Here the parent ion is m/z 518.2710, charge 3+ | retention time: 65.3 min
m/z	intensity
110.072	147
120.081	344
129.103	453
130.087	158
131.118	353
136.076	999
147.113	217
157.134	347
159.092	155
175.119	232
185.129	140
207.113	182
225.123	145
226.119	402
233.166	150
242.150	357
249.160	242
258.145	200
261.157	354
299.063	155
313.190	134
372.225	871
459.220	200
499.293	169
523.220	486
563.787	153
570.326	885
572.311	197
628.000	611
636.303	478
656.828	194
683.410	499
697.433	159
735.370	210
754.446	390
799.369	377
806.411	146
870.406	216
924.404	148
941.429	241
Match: KELAGALAYIM(ox)DNK
Estimated confidence: strong, 90%
Close rivals: none found
PTMs: oxidation on M11; Elemental formula: C68H113N17O22S; Theoretical neutral mass: 1551.7967 Da; Mass error: -3.5 ppm; Bonds covered: 9 of 13; Protein's organism: Homo sapiens; Residues whose order the peaks leave open: K1-E2, L3-G5, M11-D12
Ion assignments:
110.072	147	none
120.081	344	none
129.103	453	y1-18
130.087	158	y1-17
131.118	353	none
136.076	999	imm. Y
147.113	217	y1
157.134	347	internal-LA-28
159.092	155	none
175.119	232	none
185.129	140	internal-LA
207.113	182	none
225.123	145	none
226.119	402	none
233.166	150	none
242.150	357	internal-LAG
249.160	242	none
258.145	200	b2
261.157	354	y2
299.063	155	none
313.190	134	internal-LAGA
372.225	871	none
459.220	200	y4-64
499.293	169	b5
523.220	486	y4
563.787	153	none
570.326	885	b6
572.311	197	none
628.000	611	none
636.303	478	y5
656.828	194	none
683.410	499	b7
697.433	159	none
735.370	210	y6-64
754.446	390	b8
799.369	377	y6
806.411	146	y7-64
870.406	216	y7
924.404	148	none
941.429	241	none

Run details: The sample was taken from Homo sapiens. Sample details: treatment: SP1 motif DNA; method: label-free; digestion: trypsin and LysC. The digestion used trypsin. MS/MS fragmentation: HCD.